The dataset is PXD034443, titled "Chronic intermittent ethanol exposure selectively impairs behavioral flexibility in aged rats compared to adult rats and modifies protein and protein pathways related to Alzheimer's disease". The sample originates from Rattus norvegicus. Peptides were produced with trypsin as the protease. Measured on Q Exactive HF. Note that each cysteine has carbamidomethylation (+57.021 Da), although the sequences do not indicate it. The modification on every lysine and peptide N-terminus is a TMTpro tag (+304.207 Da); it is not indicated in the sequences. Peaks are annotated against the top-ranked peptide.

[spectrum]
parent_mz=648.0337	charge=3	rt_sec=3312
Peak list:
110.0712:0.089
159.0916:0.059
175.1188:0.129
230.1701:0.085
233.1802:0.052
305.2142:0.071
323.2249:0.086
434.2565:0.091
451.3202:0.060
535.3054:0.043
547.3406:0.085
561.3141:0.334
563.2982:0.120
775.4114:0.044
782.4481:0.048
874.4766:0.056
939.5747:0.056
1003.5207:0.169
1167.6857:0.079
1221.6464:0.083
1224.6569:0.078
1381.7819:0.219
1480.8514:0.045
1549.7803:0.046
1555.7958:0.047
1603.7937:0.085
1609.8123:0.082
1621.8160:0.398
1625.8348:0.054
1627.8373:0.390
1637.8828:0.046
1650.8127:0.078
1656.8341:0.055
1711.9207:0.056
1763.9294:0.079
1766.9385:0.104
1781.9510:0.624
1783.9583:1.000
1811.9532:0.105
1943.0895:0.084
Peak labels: 561.3141 y4 | 1381.7819 b7 | 1003.5207 y8 | 175.1188 y1 | 1167.6857 b5 | 305.2142 tag ion | 159.0916 immonium W | 939.5747 b3 | 874.4766 y7 | 782.4481 b9-H2O++ | 1480.8514 b8 | 775.4114 y6
Putative IDs:
1. SKDEVVDVTWR (99%)
Modifications: only the fixed ones
Theoretical neutral mass: 1941.0817 Da
Intensity explained: 24%
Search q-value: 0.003
Protein: Peptide-N(4)-(N-acetyl-beta-glucosaminyl)asparagine amidase (Ngly1, Q5XI55)
Protein positions: 377-387
Organism: Rattus norvegicus
Precursor neutral mass: 1941.079 Da
Termini: one end was not made by the enzyme